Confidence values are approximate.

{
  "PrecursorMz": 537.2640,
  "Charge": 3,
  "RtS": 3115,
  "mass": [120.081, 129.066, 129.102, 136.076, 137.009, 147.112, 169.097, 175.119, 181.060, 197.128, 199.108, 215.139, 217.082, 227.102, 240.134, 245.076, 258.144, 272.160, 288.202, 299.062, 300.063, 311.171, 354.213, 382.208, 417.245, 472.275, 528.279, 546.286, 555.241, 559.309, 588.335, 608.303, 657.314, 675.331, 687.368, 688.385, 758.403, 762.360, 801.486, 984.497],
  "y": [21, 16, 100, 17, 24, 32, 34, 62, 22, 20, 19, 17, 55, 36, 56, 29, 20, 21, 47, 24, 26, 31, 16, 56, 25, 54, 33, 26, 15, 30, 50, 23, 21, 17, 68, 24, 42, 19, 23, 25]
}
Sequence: DEPAAAAPEAGASPVEK (0.99)
Calculated mass: 1608.7631 Da
Error: +4.4 ppm
Share of listed intensity explained: 47%
Source protein: Myristoylated alanine-rich C-kinase substrate (MARCKS, A0A1D5Q102)
Taxon: Macaca mulatta
Measured neutral mass: 1608.770 Da
Order not shown by the fragments: D1-E2, P3-A6, P8-E9, G11-A12, P14-E16
Ions assigned: y(1) = 147.112, y(4) = 472.275, y(5) = 559.309, y(7) = 687.368, y(8) = 758.403, y(10) = 984.497, b(2) = 245.076, b(6) = 555.241, y(1)-H2O = 129.102, y(2)-H2O = 258.144, a(2) = 217.082, internal PAA = 240.134, internal PAAA = 311.171, internal PAAAA = 382.208

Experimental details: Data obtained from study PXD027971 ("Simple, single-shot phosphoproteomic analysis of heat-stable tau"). Organisms in this study: Macaca mulatta and Rattus norvegicus. Digest: trypsin. Recorded on Q Exactive.